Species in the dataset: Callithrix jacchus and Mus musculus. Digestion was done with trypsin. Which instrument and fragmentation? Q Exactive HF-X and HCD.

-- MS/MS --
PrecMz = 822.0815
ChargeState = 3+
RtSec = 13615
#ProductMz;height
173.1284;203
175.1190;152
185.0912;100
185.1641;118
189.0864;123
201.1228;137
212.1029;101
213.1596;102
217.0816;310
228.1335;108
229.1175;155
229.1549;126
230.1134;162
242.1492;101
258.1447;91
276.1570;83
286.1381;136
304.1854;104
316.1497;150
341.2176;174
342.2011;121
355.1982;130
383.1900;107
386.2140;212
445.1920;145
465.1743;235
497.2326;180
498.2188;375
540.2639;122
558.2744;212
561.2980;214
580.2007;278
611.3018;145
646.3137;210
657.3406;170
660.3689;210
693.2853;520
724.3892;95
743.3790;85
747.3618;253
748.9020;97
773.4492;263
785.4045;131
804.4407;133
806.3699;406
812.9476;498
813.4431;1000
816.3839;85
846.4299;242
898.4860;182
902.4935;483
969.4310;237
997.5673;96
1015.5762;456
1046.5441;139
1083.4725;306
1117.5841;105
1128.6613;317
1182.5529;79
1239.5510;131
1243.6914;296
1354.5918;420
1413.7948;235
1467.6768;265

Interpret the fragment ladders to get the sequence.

Given a precursor m/z of 822.0815 and a charge of 3+, the neutral mass equals 2463.223 Da.

Reading from the C-terminal end, the y series starts at water plus a proton (19.018):
y1 175.1190: +156.1012 = R
y3 465.1743: +290.0553 = maybe C(+58.01) + E; order not shown
y4 580.2007: +115.0264 = D
y5 693.2853: +113.0846 = L/I
y6 806.3699: +113.0846 = L/I
y7 969.4310: +163.0611 = Y
y8 1083.4725: +114.0415 = N
y9 1182.5529: +99.0804 = V
y11 1354.5918: +172.0389 = maybe D + G; order not shown
y12 1467.6768: +113.0850 = L/I
Gap from the last y ion to MH+: 996.55 = a gap, left open

b series from the N-terminal end, starting value H+ (1.007):
b2 217.0816: +216.0743 = maybe D + T, or E + S; order not shown
b3 316.1497: +99.0681 = V
b4 445.1920: +129.0423 = E
b5 558.2744: +113.0824 = L/I
b6 657.3406: +99.0662 = V
b7 785.4045: +128.0639 = Q
b8 898.4860: +113.0815 = L/I
b9 997.5673: +99.0813 = V

These singly charged ions give only part of the sequence: [gap 216.0743]VELVQLVL[gap 172.0389]VNYLLD[gap 290.0553]R. Any L could be I.

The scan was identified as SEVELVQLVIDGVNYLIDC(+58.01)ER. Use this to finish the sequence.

The gap of 216.0743 is SE, calculated 216.075.
The gap of 172.0389 is DG, calculated 172.048.
The gap of 290.0553 is C(+58.01)E, calculated 290.057.
Calculated mass 2463.220 Da; observed 2463.223 Da.

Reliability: firm
Peak labels:
| m/z | ion |
|---|---|
| 693.2853 | y5 |
| 1354.5918 | y11 |
| 806.3699 | y6 |
| 217.0816 | b2 |
| 1083.4725 | y8 |
| 580.2007 | y4 |
| 1467.6768 | y12 |
| 969.4310 | y7 |
| 465.1743 | y3 |
| 558.2744 | b5 |
| 898.4860 | b8 |
| 341.2176 | internal-LVQ |
| 657.3406 | b6 |
| 175.1190 | y1 |
| 316.1497 | b3 |
| 445.1920 | b4 |
| 286.1381 | internal-IDG |
| 1239.5510 | y10 |
| 785.4045 | b7 |
| 189.0864 | a2 |
| 540.2639 | b5-H2O |
| 342.2011 | internal-VEL |
| 997.5673 | b9 |
| 1182.5529 | y9 |